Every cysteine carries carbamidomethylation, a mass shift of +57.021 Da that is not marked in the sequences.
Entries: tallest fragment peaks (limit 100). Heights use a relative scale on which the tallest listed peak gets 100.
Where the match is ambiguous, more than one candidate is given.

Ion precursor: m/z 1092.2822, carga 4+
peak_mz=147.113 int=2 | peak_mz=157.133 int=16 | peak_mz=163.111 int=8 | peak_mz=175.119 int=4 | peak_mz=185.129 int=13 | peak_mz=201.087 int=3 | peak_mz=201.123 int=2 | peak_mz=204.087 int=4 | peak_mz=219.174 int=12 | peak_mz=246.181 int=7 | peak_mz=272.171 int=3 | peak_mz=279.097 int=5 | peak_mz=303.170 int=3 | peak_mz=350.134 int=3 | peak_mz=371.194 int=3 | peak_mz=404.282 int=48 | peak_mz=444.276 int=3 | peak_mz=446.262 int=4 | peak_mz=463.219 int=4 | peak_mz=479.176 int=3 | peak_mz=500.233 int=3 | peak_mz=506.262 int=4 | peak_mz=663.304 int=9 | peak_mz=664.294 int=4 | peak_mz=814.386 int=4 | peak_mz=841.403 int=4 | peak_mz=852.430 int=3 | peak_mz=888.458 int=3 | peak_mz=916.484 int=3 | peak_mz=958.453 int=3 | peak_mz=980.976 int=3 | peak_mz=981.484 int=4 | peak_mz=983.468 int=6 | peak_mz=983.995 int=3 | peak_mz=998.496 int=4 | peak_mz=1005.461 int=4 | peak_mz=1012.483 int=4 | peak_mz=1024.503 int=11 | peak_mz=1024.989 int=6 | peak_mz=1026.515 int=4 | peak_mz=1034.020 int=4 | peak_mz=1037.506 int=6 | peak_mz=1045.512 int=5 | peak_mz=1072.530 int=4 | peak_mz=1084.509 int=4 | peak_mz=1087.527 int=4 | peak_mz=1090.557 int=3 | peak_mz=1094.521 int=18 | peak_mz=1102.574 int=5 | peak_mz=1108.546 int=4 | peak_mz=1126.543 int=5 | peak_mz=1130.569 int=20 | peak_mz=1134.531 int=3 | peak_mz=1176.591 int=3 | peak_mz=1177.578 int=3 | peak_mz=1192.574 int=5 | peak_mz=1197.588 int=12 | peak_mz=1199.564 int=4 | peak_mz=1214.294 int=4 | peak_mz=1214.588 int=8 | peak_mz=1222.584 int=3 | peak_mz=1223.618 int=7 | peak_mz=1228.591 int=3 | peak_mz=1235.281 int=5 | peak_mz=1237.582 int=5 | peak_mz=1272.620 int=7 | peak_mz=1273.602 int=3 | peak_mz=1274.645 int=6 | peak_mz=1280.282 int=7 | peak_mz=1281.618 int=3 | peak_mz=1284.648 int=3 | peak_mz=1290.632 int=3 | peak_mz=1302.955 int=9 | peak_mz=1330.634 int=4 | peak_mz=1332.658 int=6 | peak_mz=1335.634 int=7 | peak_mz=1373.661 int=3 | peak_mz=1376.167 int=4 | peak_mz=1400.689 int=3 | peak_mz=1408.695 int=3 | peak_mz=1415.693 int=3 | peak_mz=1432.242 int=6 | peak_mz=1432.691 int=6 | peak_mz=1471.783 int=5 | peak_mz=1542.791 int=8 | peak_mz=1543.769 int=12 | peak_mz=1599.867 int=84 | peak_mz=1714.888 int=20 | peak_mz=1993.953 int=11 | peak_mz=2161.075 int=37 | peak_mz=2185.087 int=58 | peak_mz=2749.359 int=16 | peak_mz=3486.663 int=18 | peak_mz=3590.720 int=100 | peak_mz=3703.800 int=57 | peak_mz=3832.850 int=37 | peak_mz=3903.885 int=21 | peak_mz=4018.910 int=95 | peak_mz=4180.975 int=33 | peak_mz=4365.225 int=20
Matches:
- ALYDAELSQM[Oxidation]QTHISDTSVVLSMDN[Deamidated]NRNLDLDSIIAEVK	0.35
- ALYDAELSQM[Oxidation]QTHISDTSVVLSMDNNRN[Deamidated]LDLDSIIAEVK	0.25
- ALYDAELSQM[Oxidation]QTHISDTSVVLSMDNN[Deamidated]RNLDLDSIIAEVK	0.20
Too few site-determining ions to place the modification firmly.
Annotation, assuming the first:
- y32, 3590.720
- y36, 4018.910
- y14, 1599.867
- y33, 3703.800
- y34, 3832.850
- y19, 2161.075
- y35, 3903.885
- y20++, 1130.569
- y15, 1714.888
- b20-H2O++, 1094.521
- y31-NH3, 3486.663
- a2, 157.133
- y25, 2749.359
- b2, 185.129
- y32+++, 1197.588
- y18++, 1024.503
- b6, 663.304
- y2, 246.181
- y22++, 1223.618
- y33+++, 1235.281
- int. YD, 279.097
- y17++ isotope, 981.484
- y4, 446.262
- b4, 463.219
- y19-NH3++, 1072.530
- int. AE, 201.087
- y17++, 980.976
- int. YDAE, 479.176
- int. YDA, 350.134
- int. LS, 201.123
- y1, 147.113

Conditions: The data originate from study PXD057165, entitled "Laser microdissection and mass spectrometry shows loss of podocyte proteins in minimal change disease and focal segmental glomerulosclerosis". Taxonomy: Homo sapiens. Recorded for this sample: material: kidney glomeruli (laser-microdissected, FFPE biopsy); clinical group: primary focal segmental glomerulosclerosis. The digest was prepared with trypsin. Mass spectrometer: Q Exactive.